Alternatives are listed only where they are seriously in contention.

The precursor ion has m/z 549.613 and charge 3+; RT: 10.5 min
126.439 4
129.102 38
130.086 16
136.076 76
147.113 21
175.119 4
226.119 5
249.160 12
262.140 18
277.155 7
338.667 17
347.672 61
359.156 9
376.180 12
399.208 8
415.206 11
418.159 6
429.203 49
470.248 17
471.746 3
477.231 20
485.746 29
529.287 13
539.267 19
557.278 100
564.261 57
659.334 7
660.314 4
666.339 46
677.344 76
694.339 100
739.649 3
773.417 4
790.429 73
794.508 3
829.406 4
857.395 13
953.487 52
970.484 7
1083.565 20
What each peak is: 147.113 (y1), 262.140 (y2), 376.180 (y3), 477.231 (y4), 564.261 (y5), 677.344 (y6), 790.429 (y7), 953.487 (y8), 399.208 (b3), 470.248 (b4), 557.278 (b5), 694.339 (b6), 347.672 (b6 2+), 857.395 (b7), 429.203 (b7 2+), 970.484 (b8), 485.746 (b8 2+), 1083.565 (b9), 129.102 (y1-H2O), 130.086 (y1-NH3), 359.156 (y3-NH3), 659.334 (y6-H2O), 660.314 (y6-NH3), 539.267 (b5-H2O), 338.667 (b6-H2O 2+), 529.287 (a5), 666.339 (a6), 829.406 (a7), 249.160 (internal YL-CO), 277.155 (internal YL), 418.159 (internal STND), 136.076 (immonium Y)
Suggested sequence: RQNASHYLLSTNDK (prob. 99%)
Explained intensity: 96%
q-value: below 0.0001
Protein: Protein phosphatase PP2A regulatory subunit B (SMACR_04241, A0A8S8ZUE0)

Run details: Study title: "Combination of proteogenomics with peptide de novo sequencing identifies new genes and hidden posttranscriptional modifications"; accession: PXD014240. The origin of the sample is Sordaria macrospora. The sample: strain: R19027 (wild type); genotype: wild type; genome: PRJNA391581; material: mycelium; time: 7 days; medium: BMM liquid medium; method: trypsin digestion, pH 8. Digested with trypsin.